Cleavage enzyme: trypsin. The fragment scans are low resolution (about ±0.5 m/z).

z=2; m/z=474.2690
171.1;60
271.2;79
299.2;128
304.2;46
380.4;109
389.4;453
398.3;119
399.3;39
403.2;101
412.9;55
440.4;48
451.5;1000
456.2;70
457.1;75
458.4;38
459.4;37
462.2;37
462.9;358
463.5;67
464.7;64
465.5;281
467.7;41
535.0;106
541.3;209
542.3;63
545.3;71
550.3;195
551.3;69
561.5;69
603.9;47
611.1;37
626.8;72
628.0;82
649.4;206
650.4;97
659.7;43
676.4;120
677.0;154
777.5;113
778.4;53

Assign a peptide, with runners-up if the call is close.
GIQVFVER
Est. probability: 99%

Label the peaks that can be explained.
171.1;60 [b2]
271.2;79 [a3]
299.2;128 [b3]
304.2;46 [y2]
380.4;109 [?]
389.4;453 [y6++]
398.3;119 [b4]
399.3;39 [b4 iso1]
403.2;101 [y3]
412.9;55 [?]
440.4;48 [?]
451.5;1000 [?]
456.2;70 [?]
457.1;75 [?]
458.4;38 [?]
459.4;37 [?]
462.2;37 [?]
462.9;358 [?]
463.5;67 [?]
464.7;64 [?]
465.5;281 [parent-H2O++]
467.7;41 [?]
535.0;106 [?]
541.3;209 [?]
542.3;63 [?]
545.3;71 [b5]
550.3;195 [y4]
551.3;69 [y4 iso1]
561.5;69 [?]
603.9;47 [?]
611.1;37 [?]
626.8;72 [?]
628.0;82 [?]
649.4;206 [y5]
650.4;97 [y5 iso1]
659.7;43 [?]
676.4;120 [?]
677.0;154 [?]
777.5;113 [y6]
778.4;53 [y6 iso1]

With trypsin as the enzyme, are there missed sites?
Zero.

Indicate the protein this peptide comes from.
NAD(+) kinase (CHLRE_10g431650v5, A0A2K3D9W9), residues 71 to 78.

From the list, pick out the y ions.
y2, y3, y4, y5 and y6.